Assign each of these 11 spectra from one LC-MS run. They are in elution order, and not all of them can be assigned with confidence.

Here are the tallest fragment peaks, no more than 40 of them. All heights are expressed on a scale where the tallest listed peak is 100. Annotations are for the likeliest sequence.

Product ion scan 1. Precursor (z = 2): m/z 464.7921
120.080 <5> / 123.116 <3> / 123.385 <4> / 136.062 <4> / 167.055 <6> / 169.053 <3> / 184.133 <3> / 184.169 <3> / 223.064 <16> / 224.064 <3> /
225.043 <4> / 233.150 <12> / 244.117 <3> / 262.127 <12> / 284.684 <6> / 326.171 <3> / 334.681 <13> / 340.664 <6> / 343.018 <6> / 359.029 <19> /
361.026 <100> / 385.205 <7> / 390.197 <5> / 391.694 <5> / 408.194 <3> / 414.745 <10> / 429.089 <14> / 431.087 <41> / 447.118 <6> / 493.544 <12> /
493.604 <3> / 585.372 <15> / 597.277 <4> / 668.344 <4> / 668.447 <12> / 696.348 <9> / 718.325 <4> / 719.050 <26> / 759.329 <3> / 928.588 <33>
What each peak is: none
Best match: unknown

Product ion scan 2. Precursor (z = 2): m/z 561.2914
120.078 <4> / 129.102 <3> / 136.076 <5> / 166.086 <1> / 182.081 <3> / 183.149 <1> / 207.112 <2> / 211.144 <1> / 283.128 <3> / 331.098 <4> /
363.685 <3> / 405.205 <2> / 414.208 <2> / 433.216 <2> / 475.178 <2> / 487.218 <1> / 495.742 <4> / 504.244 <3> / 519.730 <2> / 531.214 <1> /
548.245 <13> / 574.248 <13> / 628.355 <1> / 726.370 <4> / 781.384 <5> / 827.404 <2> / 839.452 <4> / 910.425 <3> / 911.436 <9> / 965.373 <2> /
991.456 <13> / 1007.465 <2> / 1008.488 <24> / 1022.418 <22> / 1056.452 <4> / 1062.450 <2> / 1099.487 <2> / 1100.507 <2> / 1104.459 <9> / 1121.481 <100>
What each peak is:
182.081  y1 +Y
283.128  y2 +T
911.436  y7
1008.488  y8 +P
211.144  b2 +IP
628.355  b5 +FRN
839.452  b7 +PN
991.456  y8-NH3
495.742  y8-H2O++
183.149  a2
726.370  internal-PFRNPN
136.076  imm. Y
Best match: IPFRNPNTY (prob. 90%)
Formula: C52H76N14O14; Error: +1.5 ppm; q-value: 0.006; Source protein: General transcription factor II-I repeat domain-containing protein 1 (GTF2IRD1, Q9UHL9); Order not shown by the fragments: F3-N5, P6-N7

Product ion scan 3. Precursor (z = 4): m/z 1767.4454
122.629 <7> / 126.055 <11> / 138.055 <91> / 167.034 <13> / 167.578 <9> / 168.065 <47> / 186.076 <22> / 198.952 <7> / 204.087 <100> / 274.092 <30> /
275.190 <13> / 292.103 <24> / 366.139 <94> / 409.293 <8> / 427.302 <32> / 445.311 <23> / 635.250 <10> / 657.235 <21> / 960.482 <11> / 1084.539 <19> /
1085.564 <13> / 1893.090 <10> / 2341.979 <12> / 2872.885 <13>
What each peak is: none
Best match: no confident match

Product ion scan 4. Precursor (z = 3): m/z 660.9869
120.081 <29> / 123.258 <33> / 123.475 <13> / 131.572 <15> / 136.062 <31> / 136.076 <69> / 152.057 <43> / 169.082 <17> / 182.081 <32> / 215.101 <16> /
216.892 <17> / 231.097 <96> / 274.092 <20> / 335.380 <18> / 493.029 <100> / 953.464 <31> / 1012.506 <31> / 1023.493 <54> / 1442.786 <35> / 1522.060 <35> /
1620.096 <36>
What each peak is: none
Best match: unassigned

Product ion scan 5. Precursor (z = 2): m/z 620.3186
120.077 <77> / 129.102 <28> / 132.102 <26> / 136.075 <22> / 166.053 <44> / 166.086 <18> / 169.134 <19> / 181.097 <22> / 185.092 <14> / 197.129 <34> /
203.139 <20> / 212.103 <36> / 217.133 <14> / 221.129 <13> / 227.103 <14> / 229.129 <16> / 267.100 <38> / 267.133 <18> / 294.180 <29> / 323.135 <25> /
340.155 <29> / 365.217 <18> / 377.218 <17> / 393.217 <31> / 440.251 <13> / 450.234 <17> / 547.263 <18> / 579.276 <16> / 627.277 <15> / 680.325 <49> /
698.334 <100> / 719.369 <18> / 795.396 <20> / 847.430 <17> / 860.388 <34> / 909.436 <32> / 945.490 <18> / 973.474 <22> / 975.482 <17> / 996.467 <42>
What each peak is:
132.102  y1 +L
203.139  y2 +A
227.103  b2 +EP
698.334  b7
795.396  b8 +P
909.436  b9 +N
393.217  b4-H2O
450.234  b5-H2O
579.276  b6-H2O
680.325  b7-H2O
Best match: EPLAGETPNQAL (prob. 98%)
Formula: C53H86N14O20; Error: +6.7 ppm; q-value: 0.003; Source protein: DNA excision repair protein ERCC-1 (ERCC1, P07992); Order not shown by the fragments: E1-P2, L3-T7

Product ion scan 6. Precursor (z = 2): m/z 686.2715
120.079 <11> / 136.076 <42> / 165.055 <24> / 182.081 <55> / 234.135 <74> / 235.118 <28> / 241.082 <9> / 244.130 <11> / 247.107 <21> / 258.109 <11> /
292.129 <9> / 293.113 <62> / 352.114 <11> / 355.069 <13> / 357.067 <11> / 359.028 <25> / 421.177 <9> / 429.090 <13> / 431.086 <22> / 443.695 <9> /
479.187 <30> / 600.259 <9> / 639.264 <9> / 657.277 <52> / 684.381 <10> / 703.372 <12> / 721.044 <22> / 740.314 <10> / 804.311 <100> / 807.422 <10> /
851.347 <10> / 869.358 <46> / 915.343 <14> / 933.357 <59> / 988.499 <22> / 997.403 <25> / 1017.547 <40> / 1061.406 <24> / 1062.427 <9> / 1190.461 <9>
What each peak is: none
Best match: no reliable match

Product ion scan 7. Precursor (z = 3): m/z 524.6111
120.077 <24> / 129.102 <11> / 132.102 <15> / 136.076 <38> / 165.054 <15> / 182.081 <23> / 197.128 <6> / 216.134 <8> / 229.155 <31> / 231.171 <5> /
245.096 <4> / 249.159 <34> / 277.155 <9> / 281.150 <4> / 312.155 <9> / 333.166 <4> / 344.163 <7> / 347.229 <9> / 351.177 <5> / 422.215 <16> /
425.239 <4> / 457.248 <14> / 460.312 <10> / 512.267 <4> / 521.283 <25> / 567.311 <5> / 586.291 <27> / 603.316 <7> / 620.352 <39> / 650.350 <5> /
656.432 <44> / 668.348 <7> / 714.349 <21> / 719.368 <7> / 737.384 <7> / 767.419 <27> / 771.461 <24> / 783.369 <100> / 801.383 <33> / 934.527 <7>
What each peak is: none
Best match: no peptide assigned
Seems to contain ions of: LYDPVISKL [z=2] - y1 132.102, b2 277.155, y3 347.229, y4 460.312, y6 656.432, y7 771.461, y8 934.527

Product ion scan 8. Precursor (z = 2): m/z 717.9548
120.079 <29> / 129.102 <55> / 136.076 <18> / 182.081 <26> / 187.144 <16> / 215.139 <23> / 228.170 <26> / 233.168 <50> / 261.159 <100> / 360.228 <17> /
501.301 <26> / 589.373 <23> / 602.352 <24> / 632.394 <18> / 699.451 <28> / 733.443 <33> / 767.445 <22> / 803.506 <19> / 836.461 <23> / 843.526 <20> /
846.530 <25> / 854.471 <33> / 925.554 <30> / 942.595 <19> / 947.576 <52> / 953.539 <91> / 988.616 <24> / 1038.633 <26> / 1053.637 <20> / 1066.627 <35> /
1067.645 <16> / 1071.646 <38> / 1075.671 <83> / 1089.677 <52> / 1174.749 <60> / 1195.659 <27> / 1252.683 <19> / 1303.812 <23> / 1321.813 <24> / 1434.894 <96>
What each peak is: none
Best match: none found

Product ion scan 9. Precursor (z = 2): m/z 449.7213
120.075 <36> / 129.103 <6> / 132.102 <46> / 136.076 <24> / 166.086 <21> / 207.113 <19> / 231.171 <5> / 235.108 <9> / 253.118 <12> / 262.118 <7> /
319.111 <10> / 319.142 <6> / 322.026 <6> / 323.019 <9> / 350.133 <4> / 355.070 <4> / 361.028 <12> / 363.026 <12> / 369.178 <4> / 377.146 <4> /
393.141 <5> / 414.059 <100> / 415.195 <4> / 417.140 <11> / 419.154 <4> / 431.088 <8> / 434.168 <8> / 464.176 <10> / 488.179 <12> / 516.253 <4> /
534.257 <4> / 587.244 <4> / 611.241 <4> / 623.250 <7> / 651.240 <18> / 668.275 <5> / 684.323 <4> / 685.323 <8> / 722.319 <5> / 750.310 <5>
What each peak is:
132.102  y1 +L
231.171  y2 +V
235.108  b2 +AY
350.133  b3 +D
464.176  b4 +N
611.241  b5 +F
668.275  b6 +G
651.240  b6-NH3
750.310  b7-NH3
207.113  a2
319.142  internal-NFG
377.146  internal-DNF
393.141  internal-YDN
434.168  internal-DNFG
136.076  imm. Y
Best match: AYDNFGVL (prob. 90%)
Formula: C42H59N9O13; Error: +5.4 ppm; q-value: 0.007; Source protein: Calreticulin (CALR, P27797); Order not shown by the fragments: A1-Y2

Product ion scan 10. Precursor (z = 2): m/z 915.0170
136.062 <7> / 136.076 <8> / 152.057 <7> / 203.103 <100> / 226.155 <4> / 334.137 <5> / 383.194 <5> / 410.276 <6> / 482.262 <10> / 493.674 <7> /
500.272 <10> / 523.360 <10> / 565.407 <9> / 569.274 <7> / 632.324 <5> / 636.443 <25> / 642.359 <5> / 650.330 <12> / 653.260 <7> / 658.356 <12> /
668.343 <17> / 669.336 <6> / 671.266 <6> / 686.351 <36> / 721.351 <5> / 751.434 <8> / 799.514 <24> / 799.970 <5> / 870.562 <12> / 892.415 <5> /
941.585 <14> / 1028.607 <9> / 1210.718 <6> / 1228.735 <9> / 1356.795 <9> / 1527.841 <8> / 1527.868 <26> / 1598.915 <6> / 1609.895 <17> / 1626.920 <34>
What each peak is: none
Best match: none found

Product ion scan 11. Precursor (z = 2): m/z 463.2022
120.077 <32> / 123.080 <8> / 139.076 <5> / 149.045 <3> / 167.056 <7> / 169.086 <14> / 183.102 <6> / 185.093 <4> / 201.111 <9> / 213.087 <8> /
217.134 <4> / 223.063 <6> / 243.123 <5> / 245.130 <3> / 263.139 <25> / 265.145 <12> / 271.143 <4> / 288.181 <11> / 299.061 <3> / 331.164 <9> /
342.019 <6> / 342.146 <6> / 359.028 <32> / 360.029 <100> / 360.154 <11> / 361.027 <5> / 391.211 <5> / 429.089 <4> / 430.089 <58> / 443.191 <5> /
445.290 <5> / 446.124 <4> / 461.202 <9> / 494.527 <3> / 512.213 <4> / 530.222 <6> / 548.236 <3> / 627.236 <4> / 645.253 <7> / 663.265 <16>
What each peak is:
263.139  y2 +PF
213.087  b2 +DP
360.154  b3 +F
461.202  b4 +T
548.236  b5 +S
663.265  b6 +D
245.130  y2-H2O
342.146  b3-H2O
443.191  b4-H2O
530.222  b5-H2O
645.253  b6-H2O
185.093  a2
Best match: DPFTSDPF (prob. 90%)
Formula: C43H56N8O15; Error: +3.6 ppm; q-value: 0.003; Source protein: Epidermal growth factor receptor substrate 15-like 1 (EPS15L1, Q9UBC2); Order not shown by the fragments: D1-P2, P7-F8

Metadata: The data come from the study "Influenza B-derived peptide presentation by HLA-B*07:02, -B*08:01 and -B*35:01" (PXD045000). Species: Homo sapiens. Sample details: strain: C1R.B*35:01; material: B-lymphoblastoid cells; genotype: transfected with HLA-B*35:01; treatment: uninfected; extract: HLA class I peptides immunopurified with W6/32 antibody; fraction: pool 4. There was no protease digestion in this experiment. Tandem mass spectra were obtained on Q Exactive.